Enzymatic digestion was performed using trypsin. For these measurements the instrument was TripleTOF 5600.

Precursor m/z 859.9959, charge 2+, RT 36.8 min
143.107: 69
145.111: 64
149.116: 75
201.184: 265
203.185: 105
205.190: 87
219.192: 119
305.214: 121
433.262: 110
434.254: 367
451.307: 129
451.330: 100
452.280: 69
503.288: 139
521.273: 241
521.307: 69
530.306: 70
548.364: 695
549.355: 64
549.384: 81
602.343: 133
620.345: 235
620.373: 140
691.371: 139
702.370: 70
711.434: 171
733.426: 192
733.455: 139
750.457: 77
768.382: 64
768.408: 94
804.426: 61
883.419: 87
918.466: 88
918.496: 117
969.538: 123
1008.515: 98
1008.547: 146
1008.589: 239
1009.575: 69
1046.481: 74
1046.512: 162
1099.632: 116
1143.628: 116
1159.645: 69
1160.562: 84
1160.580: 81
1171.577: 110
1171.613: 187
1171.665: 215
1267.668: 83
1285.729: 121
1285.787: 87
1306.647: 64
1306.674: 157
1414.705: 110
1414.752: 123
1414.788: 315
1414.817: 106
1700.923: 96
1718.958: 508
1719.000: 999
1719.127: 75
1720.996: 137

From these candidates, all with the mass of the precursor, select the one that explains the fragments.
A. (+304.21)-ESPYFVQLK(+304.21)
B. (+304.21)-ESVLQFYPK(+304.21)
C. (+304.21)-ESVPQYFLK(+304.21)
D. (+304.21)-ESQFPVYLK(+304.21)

Candidate B. Ion types: b and y; matched: 2 for A, 9 for B, 5 for C and 2 for D.

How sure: very high
Fragment annotation: 451.31 (y1), 548.36 (y2), 711.43 (y3), 1099.63 (y6), 1285.73 (y8), 434.25 (b1), 521.27 (b2), 620.35 (b3), 733.43 (b4), 1008.55 (b6), 1171.61 (b7), 969.54 (y5-NH3), 602.34 (b3-H2O), 1143.63 (a7)